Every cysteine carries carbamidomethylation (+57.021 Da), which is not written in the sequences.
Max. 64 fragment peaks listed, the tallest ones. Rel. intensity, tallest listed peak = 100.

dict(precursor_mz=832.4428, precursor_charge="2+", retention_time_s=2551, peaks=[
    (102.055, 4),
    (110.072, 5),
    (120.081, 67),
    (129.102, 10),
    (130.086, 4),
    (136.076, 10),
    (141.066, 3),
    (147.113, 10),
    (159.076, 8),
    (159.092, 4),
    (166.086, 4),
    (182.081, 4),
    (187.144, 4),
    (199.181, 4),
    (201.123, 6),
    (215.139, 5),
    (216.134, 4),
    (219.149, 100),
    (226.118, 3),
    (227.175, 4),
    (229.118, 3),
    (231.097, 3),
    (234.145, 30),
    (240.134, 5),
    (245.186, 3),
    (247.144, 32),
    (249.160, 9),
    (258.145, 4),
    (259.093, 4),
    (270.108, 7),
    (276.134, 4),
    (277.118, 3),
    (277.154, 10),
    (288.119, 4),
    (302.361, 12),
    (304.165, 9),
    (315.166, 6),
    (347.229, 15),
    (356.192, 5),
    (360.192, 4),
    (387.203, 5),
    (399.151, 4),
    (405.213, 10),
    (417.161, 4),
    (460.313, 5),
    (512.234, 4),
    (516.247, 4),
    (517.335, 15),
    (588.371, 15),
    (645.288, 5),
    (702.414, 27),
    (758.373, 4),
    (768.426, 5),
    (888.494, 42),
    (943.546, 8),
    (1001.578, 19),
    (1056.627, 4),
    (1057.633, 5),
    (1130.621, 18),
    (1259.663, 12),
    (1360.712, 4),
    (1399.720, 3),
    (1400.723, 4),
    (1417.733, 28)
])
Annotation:
102.055	E immonium
120.081	F immonium
129.102	y1-H2O
130.086	y1-NH3
141.066	internal-GT-H2O
147.113	y1
159.076	internal-GT
159.092	W immonium
199.181	internal-LI-CO
201.123	internal-IS
216.134	y2-H2O
219.149	a2
227.175	internal-LI
231.097	internal-TE
234.145	y2
240.134	internal-VGT-H2O
247.144	b2
258.145	internal-VGT
259.093	internal-EE
270.108	internal-GTE-H2O
288.119	internal-GTE
304.165	b3
347.229	y3
356.192	internal-NAGL
387.203	b4-H2O
405.213	b4
417.161	internal-GTEE
460.313	y4
516.247	b5-H2O
517.335	y5
588.371	y6
645.288	b6-H2O
702.414	y7
758.373	b7-H2O
888.494	y8
1001.578	y9
1130.621	y10
1259.663	y11
1360.712	y12
1399.720	y13-H2O
1400.723	y13-H2O isotope
1417.733	y13
Candidate sequences:
* FVGTEELWNAGLISK [confident, 99%]
Formula: C77H118N18O23
Precursor mass error: +5.6 ppm
Intensity explained: 83%
Neutral mass: 1662.871 Da
Order taken from the database: F1-V2

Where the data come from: Origin (species): Legionella pneumophila. The proteins were cleaved with trypsin. Acquisition details: instrument Q Exactive, fragmentation HCD.